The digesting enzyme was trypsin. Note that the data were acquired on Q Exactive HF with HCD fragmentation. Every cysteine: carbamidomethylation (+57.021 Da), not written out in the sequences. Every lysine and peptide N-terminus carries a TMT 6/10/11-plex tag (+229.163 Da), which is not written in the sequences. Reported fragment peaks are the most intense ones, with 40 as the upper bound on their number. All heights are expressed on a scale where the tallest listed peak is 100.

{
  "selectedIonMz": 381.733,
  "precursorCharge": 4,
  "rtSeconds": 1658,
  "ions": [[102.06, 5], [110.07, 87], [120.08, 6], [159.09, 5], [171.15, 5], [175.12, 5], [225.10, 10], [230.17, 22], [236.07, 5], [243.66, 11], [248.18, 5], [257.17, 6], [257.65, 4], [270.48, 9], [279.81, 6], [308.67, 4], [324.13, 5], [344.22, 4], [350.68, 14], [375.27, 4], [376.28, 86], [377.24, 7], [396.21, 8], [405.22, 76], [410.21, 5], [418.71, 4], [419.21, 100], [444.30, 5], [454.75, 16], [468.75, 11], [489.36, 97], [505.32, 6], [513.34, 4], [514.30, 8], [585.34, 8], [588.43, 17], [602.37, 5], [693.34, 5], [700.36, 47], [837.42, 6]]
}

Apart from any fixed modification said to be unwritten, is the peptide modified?
Nope.

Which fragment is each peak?
110.07 H immonium | 120.08 F immonium | 230.17 intact tag | 257.65 b2 2+ | 279.81 b5 3+ | 324.13 HAD internal | 350.68 b4 2+ | 376.28 y1 | 377.24 b1 | 410.21 b5-H2O 2+ | 419.21 b5 2+ | 468.75 b6 2+ | 489.36 y2 | 514.30 b2 | 585.34 b3 | 588.43 y3 | 700.36 b4 | 837.42 b5

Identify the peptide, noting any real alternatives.
1) FHADHVVLK (confident, 99%)

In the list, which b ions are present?
b1, b2, b3, b4, b5 and b6.

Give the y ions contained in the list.
y1, y2 and y3.